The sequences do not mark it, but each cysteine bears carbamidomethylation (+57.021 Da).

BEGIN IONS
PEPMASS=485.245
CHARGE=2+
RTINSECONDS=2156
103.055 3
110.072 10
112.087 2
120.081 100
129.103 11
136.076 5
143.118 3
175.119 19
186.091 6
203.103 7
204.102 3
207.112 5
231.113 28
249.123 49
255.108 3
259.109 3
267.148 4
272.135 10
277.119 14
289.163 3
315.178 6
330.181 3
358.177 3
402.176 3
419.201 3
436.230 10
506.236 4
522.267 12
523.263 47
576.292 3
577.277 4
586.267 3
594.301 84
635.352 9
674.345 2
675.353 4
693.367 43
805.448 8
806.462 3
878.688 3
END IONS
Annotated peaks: imm R-NH3 112.087, imm F 120.081, y1+ 175.119, a2+ 249.123, b2-H2O+ 259.109, y2-NH3+ 272.135, b2+ 277.119, y2+ 289.163, b3-H2O+ 358.177, y3-NH3+ 419.201, y3+ 436.230, y4-NH3+ 506.236, y4+ 523.263, y5-H2O+ 576.292, y5-NH3+ 577.277, y5+ 594.301, y6-H2O+ 675.353, y6+ 693.367
Candidate peptides:
1. EFVASFNR (almost certain)
Chemical formula: C44H64N12O13
Theoretical neutral mass: 968.4716 Da
Explained intensity: 74%
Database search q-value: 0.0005
Source protein: DNA helicase RecQ (recQ, S6A2D8)
Protein positions: 205-212
Precursor neutral mass: 968.475 Da

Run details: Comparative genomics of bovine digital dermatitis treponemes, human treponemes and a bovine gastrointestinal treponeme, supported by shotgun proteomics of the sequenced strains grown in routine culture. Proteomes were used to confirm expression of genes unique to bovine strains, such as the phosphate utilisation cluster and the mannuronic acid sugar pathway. Proteolysis was carried out with trypsin. MS instrument: Q Exactive.